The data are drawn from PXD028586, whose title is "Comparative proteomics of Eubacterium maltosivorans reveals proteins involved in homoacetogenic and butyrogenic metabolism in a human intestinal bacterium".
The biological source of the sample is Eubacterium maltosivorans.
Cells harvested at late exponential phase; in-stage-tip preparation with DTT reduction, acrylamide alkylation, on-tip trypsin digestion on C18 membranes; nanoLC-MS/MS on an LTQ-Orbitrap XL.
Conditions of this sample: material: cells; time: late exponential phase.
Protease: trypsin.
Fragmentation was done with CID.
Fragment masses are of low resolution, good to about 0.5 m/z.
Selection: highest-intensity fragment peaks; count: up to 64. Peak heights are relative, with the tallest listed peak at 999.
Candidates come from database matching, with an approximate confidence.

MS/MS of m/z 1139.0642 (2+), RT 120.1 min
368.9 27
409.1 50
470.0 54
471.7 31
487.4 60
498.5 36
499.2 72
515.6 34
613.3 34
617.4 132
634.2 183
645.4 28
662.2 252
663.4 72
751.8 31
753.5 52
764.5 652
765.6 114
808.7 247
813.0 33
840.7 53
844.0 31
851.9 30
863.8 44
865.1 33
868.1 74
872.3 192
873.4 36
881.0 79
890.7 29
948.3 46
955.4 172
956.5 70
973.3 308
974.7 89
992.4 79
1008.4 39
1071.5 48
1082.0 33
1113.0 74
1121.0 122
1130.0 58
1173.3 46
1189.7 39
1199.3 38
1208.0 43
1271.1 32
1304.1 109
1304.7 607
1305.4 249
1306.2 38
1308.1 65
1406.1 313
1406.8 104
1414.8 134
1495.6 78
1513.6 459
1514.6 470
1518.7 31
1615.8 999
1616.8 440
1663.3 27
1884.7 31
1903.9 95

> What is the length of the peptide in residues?
Residues: 19.

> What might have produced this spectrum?
FFFGYPITPQSEVPEYLSR (confidence 0.99)

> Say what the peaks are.
y6 at 764.5, y8 at 992.4, y11 at 1304.7, y12 at 1406.1, y13 at 1518.7, y14 at 1615.8, y14++ at 808.7, b4 at 499.2, b5 at 662.2, b7 at 872.3, b8 at 973.3, b12 at 1414.8, b13 at 1513.6, y10-H2O at 1189.7, b8-H2O at 955.4, b13-H2O at 1495.6, a5 at 634.2, prec-H2O++ at 1130.0, y6 13C at 765.6, b7 13C at 873.4, b8-H2O 13C at 956.5, b13 13C at 1514.6, y14 13C at 1616.8

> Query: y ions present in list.
y6, y8, y11, y12, y13 and y14.

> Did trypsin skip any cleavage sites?
Count: 0.